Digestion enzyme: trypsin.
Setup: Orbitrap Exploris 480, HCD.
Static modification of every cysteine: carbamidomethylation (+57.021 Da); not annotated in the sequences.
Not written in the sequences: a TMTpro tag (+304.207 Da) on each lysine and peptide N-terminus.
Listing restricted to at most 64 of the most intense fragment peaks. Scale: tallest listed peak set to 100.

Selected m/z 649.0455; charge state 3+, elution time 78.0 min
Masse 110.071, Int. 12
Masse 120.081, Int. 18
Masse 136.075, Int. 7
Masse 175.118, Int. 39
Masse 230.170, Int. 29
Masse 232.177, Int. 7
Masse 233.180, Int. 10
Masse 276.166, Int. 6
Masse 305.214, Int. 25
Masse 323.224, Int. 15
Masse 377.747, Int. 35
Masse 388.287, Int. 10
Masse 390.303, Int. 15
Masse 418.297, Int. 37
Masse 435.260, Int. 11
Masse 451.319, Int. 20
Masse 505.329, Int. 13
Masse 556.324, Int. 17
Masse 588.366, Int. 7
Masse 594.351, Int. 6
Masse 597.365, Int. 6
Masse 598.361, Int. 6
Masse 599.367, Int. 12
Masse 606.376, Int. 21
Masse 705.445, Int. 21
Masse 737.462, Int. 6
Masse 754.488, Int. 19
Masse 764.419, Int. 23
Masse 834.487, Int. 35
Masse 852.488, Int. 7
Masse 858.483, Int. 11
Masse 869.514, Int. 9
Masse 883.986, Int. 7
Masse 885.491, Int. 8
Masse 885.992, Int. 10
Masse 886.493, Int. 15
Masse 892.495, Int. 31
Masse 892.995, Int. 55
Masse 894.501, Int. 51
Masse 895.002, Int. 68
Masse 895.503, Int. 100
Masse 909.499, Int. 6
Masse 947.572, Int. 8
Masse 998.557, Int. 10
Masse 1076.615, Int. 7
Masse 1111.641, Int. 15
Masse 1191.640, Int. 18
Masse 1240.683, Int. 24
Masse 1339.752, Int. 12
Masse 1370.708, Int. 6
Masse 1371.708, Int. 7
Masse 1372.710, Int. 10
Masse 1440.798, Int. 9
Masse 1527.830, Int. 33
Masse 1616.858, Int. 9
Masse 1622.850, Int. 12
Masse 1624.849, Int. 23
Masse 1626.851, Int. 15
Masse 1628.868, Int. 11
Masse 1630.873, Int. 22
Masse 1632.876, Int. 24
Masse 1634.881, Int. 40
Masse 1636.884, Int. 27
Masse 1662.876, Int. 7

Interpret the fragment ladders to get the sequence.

The precursor ion at m/z 649.0455 carries charge 3+, so its neutral mass is 1944.115 Da.

y-ion ladder, read starting at the C-terminus, from H2O plus a proton (19.018):
y1 175.118: +156.100 = R
y3 754.488: +579.370 = a mass that would fit F + K(+304.21)
y4 869.514: +115.026 = D
y5 998.557: +129.043 = E
y6 1111.641: +113.084 = L/I
y7 1240.683: +129.042 = E
y8 1339.752: +99.069 = V
y9 1440.798: +101.046 = T
y10 1527.830: +87.032 = S
From the last y ion to the intact peptide (MH+): 417.29 = L/I with the terminal +304.21

b ladder, read from the N-terminal end, beginning with a proton (1.007):
b1 418.297: +417.290 = L/I with the terminal +304.21
b2 505.329: +87.032 = S
b3 606.376: +101.047 = T
b4 705.445: +99.069 = V
b5 834.487: +129.042 = E
b6 947.572: +113.085 = L/I
b7 1076.615: +129.043 = E
b8 1191.640: +115.025 = D
Whole peptide (MH+, less water) minus the last b ion: 735.47 = an unresolved gap

So far the sequence reads LSTVELED<579.370>R, with masses in place of the unread parts. I and L are not distinguished.

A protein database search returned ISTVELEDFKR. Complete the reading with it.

- FK(+304.21): calculated 579.371, observed 579.370
Whole peptide: calculated 1944.118 Da, measured 1944.115.

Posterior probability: 0.99
Peak annotations: 120.081 immonium F, 175.118 y1, 305.214 whole tag, 377.747 y3^2+, 390.303 a1, 418.297 b1, 435.260 y4^2+, 505.329 b2, 556.324 y6^2+, 588.366 b3-H2O, 606.376 b3, 705.445 b4, 737.462 y3-NH3, 754.488 y3, 764.419 y10^2+, 834.487 b5, 852.488 y4-NH3, 869.514 y4, 947.572 b6, 998.557 y5, 1076.615 b7, 1111.641 y6, 1191.640 b8, 1240.683 y7, 1339.752 y8, 1440.798 y9, 1527.830 y10